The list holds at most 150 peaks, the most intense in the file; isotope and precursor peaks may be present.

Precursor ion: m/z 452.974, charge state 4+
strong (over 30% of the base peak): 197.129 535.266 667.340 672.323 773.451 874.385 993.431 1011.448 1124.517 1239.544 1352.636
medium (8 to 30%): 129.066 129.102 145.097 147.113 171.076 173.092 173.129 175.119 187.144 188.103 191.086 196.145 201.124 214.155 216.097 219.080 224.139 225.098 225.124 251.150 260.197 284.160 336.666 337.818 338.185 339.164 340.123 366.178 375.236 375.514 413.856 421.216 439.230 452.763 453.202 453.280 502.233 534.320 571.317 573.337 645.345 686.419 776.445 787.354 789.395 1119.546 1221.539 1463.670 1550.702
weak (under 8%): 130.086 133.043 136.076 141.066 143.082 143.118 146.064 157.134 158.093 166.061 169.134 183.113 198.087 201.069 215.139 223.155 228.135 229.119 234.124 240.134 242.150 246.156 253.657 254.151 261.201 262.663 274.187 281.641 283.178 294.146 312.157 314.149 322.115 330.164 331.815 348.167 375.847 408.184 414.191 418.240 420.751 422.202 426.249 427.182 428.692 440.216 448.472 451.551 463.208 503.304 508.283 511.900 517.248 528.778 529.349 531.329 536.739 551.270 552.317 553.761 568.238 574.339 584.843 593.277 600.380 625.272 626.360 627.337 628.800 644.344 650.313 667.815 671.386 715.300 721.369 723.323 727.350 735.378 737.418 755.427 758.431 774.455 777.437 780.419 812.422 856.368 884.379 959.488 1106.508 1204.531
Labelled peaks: 175.12 y1 +R, 274.19 y2 +V, 375.24 y3 +T, 535.27 y4 +C(+57.02), 672.32 y5 +H, 336.67 y5^2, 787.35 y6 +D, 874.39 y7 +S, 1011.45 y8 +H, 337.82 y8^3, 1124.52 y9 +L, 375.51 y9^3, 1239.54 y10 +D, 413.86 y10^3, 1352.64 y11 +I, 727.35 y12^2 +T, 242.15 b2 +QL, 158.09 y1-NH3, 856.37 y7-H2O, 428.69 y7-H2O^2, 993.43 y8-H2O, 1106.51 y9-H2O, 553.76 y9-H2O^2, 1221.54 y10-H2O, 667.82 y11-H2O^2, 1550.70 y13-NH3, 224.14 b2-H2O, 225.12 b2-NH3, 338.19 b3-H2O, 339.16 b3-NH3, 439.23 b4-H2O, 440.22 b4-NH3, 552.32 b5-H2O, 667.34 b6-H2O, 780.42 b7-H2O, 1119.55 b10-H2O, 628.80 b11-H2O^2, 214.16 a2, 448.47 precursor-H2O^4, 173.13 TV-CO internal, 183.11 TV-H2O internal, 187.14 TI-CO internal, 188.10 NT-CO internal, 197.13 TI-H2O internal, 198.09 NT-H2O internal, 201.12 TV internal, 215.14 TI internal, 216.10 NT internal, 223.16 LH-CO internal, 225.10 HS internal, 228.14 LN internal, 229.12 ID internal, 251.15 LH internal, 312.16 TID-H2O internal, 322.12 HSD-H2O internal, 330.16 TID internal, 340.12 HSD internal, 366.18 DLH internal, 133.04 imm(C(cam)), 375.85 y9^3 13C, 414.19 y10^3 13C
Top candidate: QLNTIDLHSDHC(+57.02)TVR
Chance of being right: 0.99
Monoisotopic mass: 1807.8635 Da; Bond coverage: 13 of 14; Species: Sordaria macrospora; Observed mass: 1807.867 Da

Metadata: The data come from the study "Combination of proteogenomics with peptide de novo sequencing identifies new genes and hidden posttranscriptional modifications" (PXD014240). The biological material was derived from Sordaria macrospora. Digestion protease: trypsin.